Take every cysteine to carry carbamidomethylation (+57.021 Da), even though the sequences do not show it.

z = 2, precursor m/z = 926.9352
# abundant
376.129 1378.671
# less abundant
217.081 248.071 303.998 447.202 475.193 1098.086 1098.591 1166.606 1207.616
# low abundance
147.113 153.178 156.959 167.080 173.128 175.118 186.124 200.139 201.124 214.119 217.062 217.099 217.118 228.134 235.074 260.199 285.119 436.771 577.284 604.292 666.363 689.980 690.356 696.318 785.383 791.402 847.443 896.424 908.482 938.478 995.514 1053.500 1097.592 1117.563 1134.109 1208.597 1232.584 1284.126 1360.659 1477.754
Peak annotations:
1378.671  y(12)
376.129  b(3)
475.193  b(4)
248.071  b(2)
447.202  a(4)
1166.606  y(10)
938.478  y(8)
577.284  y(5)
147.113  y(1)
228.134  internal QV
1053.500  y(9)
1360.659  y(12)-H2O
1477.754  y(13)
200.139  internal QV-CO
690.356  y(6)
201.124  internal IS
791.402  y(7)
173.128  internal IS-CO
Potential peptides: {"SCQVPDLDFTISLDDK": "99%"}
Chemical formula: C79H125N19O30S
Mass error: -0.1 ppm
Share of listed intensity explained: 52%
Backbone bonds with an ion: 10 of 15
Organism: Bos taurus
Observed mass: 1851.856 Da
Order not shown by the fragments: S1-C2, P5-D6, S12-D15

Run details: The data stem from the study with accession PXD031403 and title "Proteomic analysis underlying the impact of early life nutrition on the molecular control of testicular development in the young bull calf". The sample originates from Bos taurus. Experimental condition: material: testes parenchyma. Digested with trypsin. The peptide ions were fragmented by HCD; the mass spectrometer was Q Exactive.